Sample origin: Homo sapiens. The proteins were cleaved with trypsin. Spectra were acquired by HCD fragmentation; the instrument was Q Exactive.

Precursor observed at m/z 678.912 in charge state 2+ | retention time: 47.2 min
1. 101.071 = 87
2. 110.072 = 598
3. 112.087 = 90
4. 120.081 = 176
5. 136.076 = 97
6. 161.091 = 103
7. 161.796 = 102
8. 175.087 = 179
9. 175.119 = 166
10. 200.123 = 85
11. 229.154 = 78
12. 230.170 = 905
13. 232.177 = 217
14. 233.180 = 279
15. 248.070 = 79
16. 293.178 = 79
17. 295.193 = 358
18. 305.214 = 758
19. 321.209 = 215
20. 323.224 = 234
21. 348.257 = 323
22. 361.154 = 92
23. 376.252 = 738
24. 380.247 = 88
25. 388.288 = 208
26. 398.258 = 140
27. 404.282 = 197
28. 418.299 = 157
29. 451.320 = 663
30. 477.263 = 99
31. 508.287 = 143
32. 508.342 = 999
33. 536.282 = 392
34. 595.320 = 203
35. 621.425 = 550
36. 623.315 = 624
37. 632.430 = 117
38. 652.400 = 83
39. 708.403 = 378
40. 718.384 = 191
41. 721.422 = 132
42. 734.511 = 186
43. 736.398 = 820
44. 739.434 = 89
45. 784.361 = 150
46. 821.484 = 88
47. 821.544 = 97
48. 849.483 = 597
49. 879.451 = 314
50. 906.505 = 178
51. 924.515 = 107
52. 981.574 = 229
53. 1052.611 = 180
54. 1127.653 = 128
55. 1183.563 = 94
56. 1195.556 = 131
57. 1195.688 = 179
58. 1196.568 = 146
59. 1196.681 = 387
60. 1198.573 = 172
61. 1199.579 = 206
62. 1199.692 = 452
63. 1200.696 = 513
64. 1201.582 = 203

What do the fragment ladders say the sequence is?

Precursor: m/z 678.912; charge: 2+; neutral mass: 1355.809 Da.

y ions, from the C-terminus, starting at water plus a proton (19.018):
y1 451.320: +432.302 = K(+304.21)
y2 508.342: +57.022 = G
y3 621.425: +113.083 = L/I
y4 734.511: +113.086 = L/I
y5 821.544: +87.033 = S
y6 981.574: +160.030 = C(+57.02)
What remains between the final y ion and the whole peptide (MH+)? 375.24 = A with the terminal +304.21

b ladder from the N-terminus, baseline proton = 1.007:
b1 376.252: +375.245 = A with the terminal +304.21
b2 536.282: +160.030 = C(+57.02)
b3 623.315: +87.033 = S
b4 736.398: +113.083 = L/I
b5 849.483: +113.085 = L/I
b6 906.505: +57.022 = G
From the last b ion to the whole peptide (MH+ - H2O): 432.30 = K(+304.21)

Peptide: [TMTpro]-AC[Carbamidomethyl]SLLGK[TMTpro] | calculated mass: 1355.809 Da. The masses do not tell L from I, so that choice is not read from the ladders.

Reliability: almost certain
Annotation:
- 248.070: internal C[Carbamidomethyl]S
- 305.214: cleaved tag
- 348.257: a1
- 361.154: internal C[Carbamidomethyl]SL
- 376.252: b1
- 451.320: y1
- 508.287: a2
- 508.342: y2
- 536.282: b2
- 595.320: a3
- 621.425: y3
- 623.315: b3
- 708.403: a4
- 718.384: b4-H2O
- 734.511: y4
- 736.398: b4
- 821.484: a5
- 821.544: y5
- 849.483: b5
- 906.505: b6
- 981.574: y6